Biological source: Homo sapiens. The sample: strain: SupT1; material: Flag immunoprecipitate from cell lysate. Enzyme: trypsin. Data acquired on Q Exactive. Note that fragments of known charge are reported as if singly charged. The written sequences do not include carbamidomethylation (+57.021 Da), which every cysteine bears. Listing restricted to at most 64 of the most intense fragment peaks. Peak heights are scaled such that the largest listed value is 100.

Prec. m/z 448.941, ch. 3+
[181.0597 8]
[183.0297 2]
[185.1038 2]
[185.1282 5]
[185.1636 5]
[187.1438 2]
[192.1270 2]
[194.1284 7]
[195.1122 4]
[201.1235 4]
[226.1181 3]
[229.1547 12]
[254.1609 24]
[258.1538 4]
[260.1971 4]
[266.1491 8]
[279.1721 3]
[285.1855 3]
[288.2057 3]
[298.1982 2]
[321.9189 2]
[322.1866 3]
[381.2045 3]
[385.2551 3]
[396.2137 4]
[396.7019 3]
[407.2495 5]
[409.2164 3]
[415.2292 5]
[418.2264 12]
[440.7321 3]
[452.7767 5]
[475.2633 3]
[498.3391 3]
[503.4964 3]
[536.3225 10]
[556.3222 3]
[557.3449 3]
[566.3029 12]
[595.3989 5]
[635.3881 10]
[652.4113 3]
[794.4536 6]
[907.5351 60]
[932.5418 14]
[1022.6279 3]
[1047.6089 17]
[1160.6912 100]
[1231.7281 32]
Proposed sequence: IAPRPASGPIRPI - 99%
PTMs: none; Molecular formula: C61H105N19O15; Theoretical neutral mass: 1343.8038 Da; Backbone bonds with an ion: 8 of 12; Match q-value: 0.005; Protein match: Large ribosomal subunit protein eL13 (RPL13, P26373); Protein positions: 46-58; Protein's organism: Homo sapiens; Observed mass: 1343.801 Da; Specificity: one end was not made by the enzyme; Stretches of unproven order: P3-R4, P5-S7, P12-I13
Matched peaks: y2 +PI = 229.1547, y3 +R = 385.2551, y4 +I = 498.3391, y5 +P = 595.3989, y5^2 = 298.1982, y6 +G = 652.4113, y9 +PAS = 907.5351, y11 +PR = 1160.6912, y12 +A = 1231.7281, b2 +IA = 185.1282, y6-NH3 = 635.3881, int. PR = 254.1609, int. PRPASG = 566.3029